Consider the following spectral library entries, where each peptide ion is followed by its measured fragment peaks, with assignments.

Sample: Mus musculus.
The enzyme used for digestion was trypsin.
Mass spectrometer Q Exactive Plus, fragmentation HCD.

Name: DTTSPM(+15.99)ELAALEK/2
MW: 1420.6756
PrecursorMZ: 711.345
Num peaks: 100
101.071 14
102.055 17 immonium E
104.053 12 immonium M
110.071 34
116.071 11
120.081 34
129.066 5
129.102 69 y1-H2O
130.086 26 y1-NH3
133.061 4
136.076 41
141.102 5
143.081 13
144.065 16
147.113 40 y1
155.081 4
157.096 5
157.133 23
159.092 5
161.092 13
171.076 25
171.113 5
173.128 5
175.089 10
175.119 35
183.148 6
185.092 12
185.128 27
187.070 4
187.143 5
189.086 30 a2
199.071 25 b2-H2O
201.123 10
202.082 6
203.084 9
211.144 5
213.086 5
215.138 11
217.082 33 b2
226.119 10
233.164 16
240.134 11
244.165 11
245.095 19
254.113 11
256.092 5
258.144 14 y2-H2O
261.159 12
267.108 6
272.124 6
276.155 22 y2
282.108 33
298.212 13
300.119 49 b3-H2O
310.139 5
341.147 5
355.195 5
369.139 12
374.137 15 internal-PM(+15.99)E
387.151 29 b4-H2O
389.238 14 y3
446.259 14
458.236 13
460.274 16 y4
471.291 12
477.268 15 y9-CH4SO++
487.222 10 internal-PM(+15.99)EL
509.267 100 y9++
531.313 27 y5
552.783 5 y10++
553.288 6 y10++ 13C
558.261 5 internal-PM(+15.99)ELA
560.279 4
565.301 4
574.268 5
629.295 13 internal-PM(+15.99)ELAA
644.394 12 y6
659.312 13
673.328 26
696.786 6
700.348 11
757.372 17
773.442 21 y7
788.349 6
829.415 5
866.440 4
871.419 5
873.406 11
875.480 12
882.910 15
904.436 28
920.473 14 y8
947.457 5
953.528 57 y9-CH4SO
1017.525 56 y9
1040.568 9
1059.449 4
1104.548 16 y10
1130.502 11
1163.539 25
How sure: 0.99

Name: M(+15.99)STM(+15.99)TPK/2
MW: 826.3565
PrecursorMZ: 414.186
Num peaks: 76
60.045 8 immonium S
66.528 19
66.532 16
70.030 15
70.066 54 immonium P
72.082 18
74.061 59 immonium T
84.045 31
84.082 89 immonium K-NH3
86.097 6
90.170 3
97.731 16
98.977 3
101.072 7
101.108 4 immonium K
102.056 30
104.054 4 immonium M
110.072 33
110.094 3
113.453 4
129.103 100 y1-H2O
130.087 28 y1-NH3
136.063 4
136.076 33
143.082 16
147.113 30 y1
153.066 13
155.082 8
171.077 15 b2-CH4SO
173.092 5
175.119 21
181.147 3
185.093 4
195.089 7
199.072 4
207.080 7 a2
209.094 4
226.118 4
226.155 6 y2-H2O
240.136 8
241.143 4
244.166 50 y2
267.112 5
279.213 4
279.895 5
290.659 8
299.665 19
304.164 5
318.654 6
322.658 25
327.205 6 y3-H2O
327.659 7
331.662 41 y6-H2O++
336.657 7
341.686 4
345.215 15 y3
350.189 8
350.650 12
356.656 4
364.175 13
373.185 5
373.676 6
382.188 21 precursor-CH4SO++
392.212 36
405.176 3 precursor-H2O++
408.212 6
428.246 5
456.257 7
492.251 22 y4
520.779 5
529.295 6 y5-CH4SO
575.287 6 y5-H2O
593.295 21 y5
626.317 19
680.330 15 y6
690.314 17
How sure: 0.99

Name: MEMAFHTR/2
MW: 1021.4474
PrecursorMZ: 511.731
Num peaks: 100
71.069 3
72.081 48
74.060 13 immonium T
84.045 25 immonium E-H2O
84.081 52
86.097 100
87.056 5
88.040 7
97.731 7
101.071 31
102.055 14 immonium E
104.053 51 immonium M
110.071 43 immonium H
112.087 5 immonium R-NH3
115.087 9
116.071 3
120.081 37 immonium F
129.066 6
129.102 72
130.065 5
130.086 12
133.060 5
136.075 34
141.065 3
141.102 6
143.081 6
143.118 15
147.113 24
155.081 3
155.117 2
157.133 5
158.091 3 y1-NH3
159.076 6
159.090 3
167.081 3
169.096 5
169.133 3
170.061 8
171.112 7
173.092 5
173.128 7
175.089 3
175.119 41 y1
180.102 5
183.112 7
185.091 3
185.128 3
185.163 5
187.107 6
187.143 6
188.073 19
197.127 7
199.180 3
200.139 12
201.086 3
201.123 13
207.114 3
215.102 4
215.138 8
217.133 25
226.118 3
226.154 3
233.094 39 a2
240.133 6
244.165 15
245.128 11
249.159 2
251.150 10
260.196 3
261.090 46 b2
263.139 3
271.139 3
276.167 12 y2
280.649 3 y4++
283.139 5
304.168 38
316.167 3 y5++
341.218 6
371.238 7
375.231 2
381.689 3 y6++
392.129 5 b3
413.223 12 y3
432.255 6
437.203 7 y7-H2O++
447.234 26
448.182 3
503.224 3
560.294 26 y4
585.369 3
607.330 32
631.330 34 y5
656.404 2
719.359 9
753.461 41
762.370 49 y6
779.393 3
780.414 4
851.442 9
891.411 17 y7
How sure: 0.99